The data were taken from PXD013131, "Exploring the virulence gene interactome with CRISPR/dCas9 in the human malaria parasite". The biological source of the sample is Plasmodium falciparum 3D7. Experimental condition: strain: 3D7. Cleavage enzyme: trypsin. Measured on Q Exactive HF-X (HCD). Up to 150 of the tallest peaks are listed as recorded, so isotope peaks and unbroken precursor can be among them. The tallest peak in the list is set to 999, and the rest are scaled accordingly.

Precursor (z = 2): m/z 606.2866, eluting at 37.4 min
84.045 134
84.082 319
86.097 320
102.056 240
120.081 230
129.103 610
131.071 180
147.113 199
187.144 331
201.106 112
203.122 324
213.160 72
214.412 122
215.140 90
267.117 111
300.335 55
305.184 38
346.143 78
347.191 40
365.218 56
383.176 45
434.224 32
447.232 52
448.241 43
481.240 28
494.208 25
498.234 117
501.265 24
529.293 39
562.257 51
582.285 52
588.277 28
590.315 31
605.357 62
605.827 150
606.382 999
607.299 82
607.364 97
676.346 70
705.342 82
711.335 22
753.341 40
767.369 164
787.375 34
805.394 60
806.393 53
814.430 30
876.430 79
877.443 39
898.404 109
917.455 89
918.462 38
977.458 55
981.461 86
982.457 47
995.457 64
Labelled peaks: y1 +K = 147.113; y3 +AS = 305.184; y4 +E = 434.224; y7 +M[+15.9949]TA = 753.341; y9 +DI = 981.461; b3 +MVD = 346.143; y1-18 = 129.103; y9-64 = 917.455; a2 = 203.122; immonium E-18 = 84.045; immonium K-17 = 84.082; immonium L/I = 86.097; immonium E = 102.056; y9-64 isotope = 918.462; y9 isotope = 982.457
Candidates:
1. MVDIM[+15.9949]TAEASK	99%
Modified residues: oxidation on M5
Precursor error: +1.1 ppm
Intensity explained: 38%
Bond coverage: 6 of 10
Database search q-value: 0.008
Protein: Small ribosomal subunit protein eS1 (RPS3A, O97313)